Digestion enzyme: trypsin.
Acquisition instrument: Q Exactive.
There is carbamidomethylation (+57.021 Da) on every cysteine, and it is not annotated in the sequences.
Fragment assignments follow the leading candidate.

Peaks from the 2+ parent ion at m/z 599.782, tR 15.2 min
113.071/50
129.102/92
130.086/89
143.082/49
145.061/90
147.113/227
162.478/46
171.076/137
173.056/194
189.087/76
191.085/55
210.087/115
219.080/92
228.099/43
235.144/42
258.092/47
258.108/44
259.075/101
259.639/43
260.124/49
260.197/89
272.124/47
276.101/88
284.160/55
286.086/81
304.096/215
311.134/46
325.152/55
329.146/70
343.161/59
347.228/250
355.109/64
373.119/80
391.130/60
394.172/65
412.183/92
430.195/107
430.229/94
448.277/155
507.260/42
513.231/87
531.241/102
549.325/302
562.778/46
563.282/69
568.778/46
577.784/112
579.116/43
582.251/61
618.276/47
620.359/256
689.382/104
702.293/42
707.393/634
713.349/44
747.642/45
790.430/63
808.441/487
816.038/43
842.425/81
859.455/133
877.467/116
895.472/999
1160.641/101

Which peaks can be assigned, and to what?
147.113: y1 +K
260.197: y2 +L
347.228: y3 +S
448.277: y4 +T
549.325: y5 +T
620.359: y6 +A
707.393: y7 +S
808.441: y8 +T
895.472: y9 +S
173.056: b2 +DG
304.096: b3 +M
391.130: b4 +S
129.102: y1-18
130.086: y1-17
689.382: y7-18
790.430: y8-18
877.467: y9-18
286.086: b3-18
373.119: b4-18
145.061: a2
276.101: a3
171.076: ST-18 internal
189.087: ST internal
191.085: MS-28 internal
219.080: MS internal
260.124: TSA internal

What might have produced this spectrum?
DGMSTSATTSLK (99%)

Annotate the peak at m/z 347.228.
The peak at m/z 347.228 is y3: the last 3 residues (SLK), charge 1+.